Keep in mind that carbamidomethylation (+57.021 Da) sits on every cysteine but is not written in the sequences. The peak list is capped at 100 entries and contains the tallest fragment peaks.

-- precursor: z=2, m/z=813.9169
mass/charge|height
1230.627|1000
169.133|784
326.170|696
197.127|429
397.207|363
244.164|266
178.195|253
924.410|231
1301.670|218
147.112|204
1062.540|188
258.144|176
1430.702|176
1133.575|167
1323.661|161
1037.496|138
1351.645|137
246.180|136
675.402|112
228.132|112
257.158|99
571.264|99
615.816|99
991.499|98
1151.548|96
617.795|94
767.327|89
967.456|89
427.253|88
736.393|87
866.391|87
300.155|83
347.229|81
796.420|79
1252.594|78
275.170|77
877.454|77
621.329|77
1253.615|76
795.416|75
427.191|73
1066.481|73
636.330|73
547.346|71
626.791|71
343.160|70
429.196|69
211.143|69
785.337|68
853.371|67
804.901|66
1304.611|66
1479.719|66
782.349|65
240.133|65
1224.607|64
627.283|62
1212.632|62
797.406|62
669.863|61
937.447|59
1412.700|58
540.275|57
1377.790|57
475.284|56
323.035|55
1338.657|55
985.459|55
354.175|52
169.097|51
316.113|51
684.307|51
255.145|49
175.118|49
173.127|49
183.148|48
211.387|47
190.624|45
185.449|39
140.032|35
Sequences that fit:
  PVEAPAANSDQTVTVK [90%]
Modifications: none
Molecular formula: C69H115N19O26
Calculated mass: 1625.8261 Da
Error: -4.2 ppm
Share of listed intensity explained: 54%
Bond coverage: 12 of 15
Precursor neutral mass: 1625.819 Da
Order not shown by the fragments: P1-V2, S9-D10, T12-V13
Marked peaks: {"y1": 147.112, "int AP": 169.097, "a2": 169.133, "b2": 197.127, "int APA": 240.133, "y2": 246.180, "int VEA": 300.155, "b3": 326.170, "y3": 347.229, "int PAAN": 354.175, "b4": 397.207, "y5": 547.346, "y12++": 615.816, "b7": 636.330, "y6": 675.402, "precursor-H2O++": 804.901, "y8": 877.454, "y9": 991.499, "y10": 1062.540, "y11": 1133.575, "y12-H2O": 1212.632, "y12": 1230.627, "y13": 1301.670, "y14-H2O": 1412.700, "y14": 1430.702}

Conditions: The sample material stems from Homo sapiens. Sample details: material: retinal pigment epithelium, organelle-enriched fraction; clinical group: early AMD (Minnesota Grading System stage 2). Proteolysis was carried out with trypsin. Instrument: Orbitrap Fusion Lumos.